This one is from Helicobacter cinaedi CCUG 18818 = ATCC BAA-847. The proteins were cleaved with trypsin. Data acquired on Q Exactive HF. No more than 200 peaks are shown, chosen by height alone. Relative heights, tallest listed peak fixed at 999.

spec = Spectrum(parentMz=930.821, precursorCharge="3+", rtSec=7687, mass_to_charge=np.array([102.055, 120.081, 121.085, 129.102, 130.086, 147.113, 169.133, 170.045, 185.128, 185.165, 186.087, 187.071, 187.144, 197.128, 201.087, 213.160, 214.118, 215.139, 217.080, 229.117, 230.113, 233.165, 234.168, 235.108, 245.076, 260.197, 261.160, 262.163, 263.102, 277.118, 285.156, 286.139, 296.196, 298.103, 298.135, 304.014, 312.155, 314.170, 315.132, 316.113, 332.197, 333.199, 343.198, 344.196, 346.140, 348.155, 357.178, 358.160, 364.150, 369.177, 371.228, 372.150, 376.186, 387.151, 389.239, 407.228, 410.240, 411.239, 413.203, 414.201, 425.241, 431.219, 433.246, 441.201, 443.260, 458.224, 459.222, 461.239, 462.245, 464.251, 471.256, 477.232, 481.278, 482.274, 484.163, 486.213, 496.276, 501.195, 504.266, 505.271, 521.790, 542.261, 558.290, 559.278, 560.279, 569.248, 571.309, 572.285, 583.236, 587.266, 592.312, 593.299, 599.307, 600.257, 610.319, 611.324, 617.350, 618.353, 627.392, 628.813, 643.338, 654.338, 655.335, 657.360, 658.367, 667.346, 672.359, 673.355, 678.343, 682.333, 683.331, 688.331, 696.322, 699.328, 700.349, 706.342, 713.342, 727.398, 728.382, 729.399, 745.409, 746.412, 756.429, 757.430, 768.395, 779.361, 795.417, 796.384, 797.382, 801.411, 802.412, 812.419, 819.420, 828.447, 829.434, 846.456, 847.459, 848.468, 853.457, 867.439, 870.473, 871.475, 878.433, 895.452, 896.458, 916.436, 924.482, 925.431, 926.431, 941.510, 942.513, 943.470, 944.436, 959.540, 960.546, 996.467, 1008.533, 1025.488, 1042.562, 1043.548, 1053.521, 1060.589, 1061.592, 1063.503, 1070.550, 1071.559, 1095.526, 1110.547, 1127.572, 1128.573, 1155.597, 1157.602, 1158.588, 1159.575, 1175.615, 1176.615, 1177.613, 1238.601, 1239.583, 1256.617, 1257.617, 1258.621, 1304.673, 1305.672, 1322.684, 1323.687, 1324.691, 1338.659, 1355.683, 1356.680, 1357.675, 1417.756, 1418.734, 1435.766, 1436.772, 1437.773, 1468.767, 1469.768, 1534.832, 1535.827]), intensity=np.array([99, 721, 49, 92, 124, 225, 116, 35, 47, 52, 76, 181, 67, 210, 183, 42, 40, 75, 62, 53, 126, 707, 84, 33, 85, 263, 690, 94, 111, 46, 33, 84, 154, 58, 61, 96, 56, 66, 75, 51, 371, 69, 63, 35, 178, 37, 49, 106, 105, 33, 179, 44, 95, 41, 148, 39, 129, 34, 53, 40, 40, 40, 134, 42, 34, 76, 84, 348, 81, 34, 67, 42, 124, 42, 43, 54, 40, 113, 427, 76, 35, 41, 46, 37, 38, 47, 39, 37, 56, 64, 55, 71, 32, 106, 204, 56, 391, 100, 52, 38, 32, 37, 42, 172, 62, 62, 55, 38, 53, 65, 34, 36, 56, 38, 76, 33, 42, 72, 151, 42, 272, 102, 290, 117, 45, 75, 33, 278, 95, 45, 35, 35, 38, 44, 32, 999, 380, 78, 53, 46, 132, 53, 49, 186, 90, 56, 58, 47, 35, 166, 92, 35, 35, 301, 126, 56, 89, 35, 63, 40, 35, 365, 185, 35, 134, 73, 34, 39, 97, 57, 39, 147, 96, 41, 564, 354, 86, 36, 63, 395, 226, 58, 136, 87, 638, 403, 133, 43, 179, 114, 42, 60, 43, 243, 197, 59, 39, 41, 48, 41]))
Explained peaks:
147.113  y1
260.197  y2
389.239  y3
504.266  y4
617.350  y5
745.409  y6
846.456  y7
959.540  y8
1060.589  y9
1175.615  y10
1322.684  y11
1435.766  y12
1534.832  y13
261.160  b2
332.197  b3
461.239  b4
558.290  b5
657.360  b6
756.429  b7
870.473  b8
941.510  b9
1070.550  b10
1127.572  b11
1256.617  b12
1355.683  b13
1468.767  b14
129.102  y1-18
130.086  y1-17
371.228  y3-18
727.398  y6-18
728.382  y6-17
828.447  y7-18
829.434  y7-17
521.790  y9-18^2+
1157.602  y10-18
1158.588  y10-17
1304.673  y11-18
1417.756  y12-18
1418.734  y12-17
924.482  b9-17
1053.521  b10-17
1110.547  b11-17
1238.601  b12-18
1239.583  b12-17
1338.659  b13-17
233.165  a2
433.246  a4
1042.562  a10
169.133  int(PV-28)
185.128  int(LA)
185.165  int(VL-28)
186.087  int(NA)
187.071  int(EG)
187.144  int(TL-28)
197.128  int(PV)
201.087  int(AE)
213.160  int(VL)
214.118  int(VN)
215.139  int(TL)
217.080  int(DT)
229.117  int(EV)
230.113  int(TQ)
235.108  int(FD-28)
245.076  int(DE)
263.102  int(FD)
285.156  int(VNA)
286.139  int(GEV)
296.196  int(PVV)
298.103  int(EGE-18)
314.170  int(LAE)
315.132  int(NAE)
316.113  int(EGE)
343.198  int(LTQ)
346.140  int(FDT-18)
357.178  int(QLD)
358.160  int(LDE)
364.150  int(FDT)
372.150  int(NAEG)
376.186  int(LFD)
387.151  int(AEGE)
410.240  int(PVVN)
414.201  int(VNAE)
425.241  int(EPVV)
458.224  int(TQLD)
477.232  int(LFDT)
481.278  int(PVVNA)
610.319  int(PVVNAE)
102.055  imm. E
120.081  imm. F
121.085  imm. F 13C
234.168  a2 13C
262.163  b2 13C
333.199  b3 13C
411.239  int(PVVN) 13C
462.245  b4 13C
505.271  y4 13C
611.324  int(PVVNAE) 13C
618.353  y5 13C
658.367  b6 13C
746.412  y6 13C
757.430  b7 13C
847.459  y7 13C
848.468  y7 13C2
871.475  b8 13C
942.513  b9 13C
960.546  y8 13C
1061.592  y9 13C
1071.559  b10 13C
1128.573  b11 13C
1176.615  y10 13C
1177.613  y10 13C2
1257.617  b12 13C
1258.621  b12 13C2
1305.672  y11-18 13C
1323.687  y11 13C
1324.691  y11 13C2
1356.680  b13 13C
1357.675  b13 13C2
1436.772  y12 13C
1437.773  y12 13C2
1469.768  b14 13C
1535.827  y13 13C
Best candidate: FLAEPVVNAEGEVLFDTLTQLDELK
Est. probability: 99%
Competing matches: none
Modified residues: none; Monoisotopic mass: 2789.4375 Da; Intensity explained: 81%; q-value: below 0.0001; Order not fixed by the main ion series: F1-L2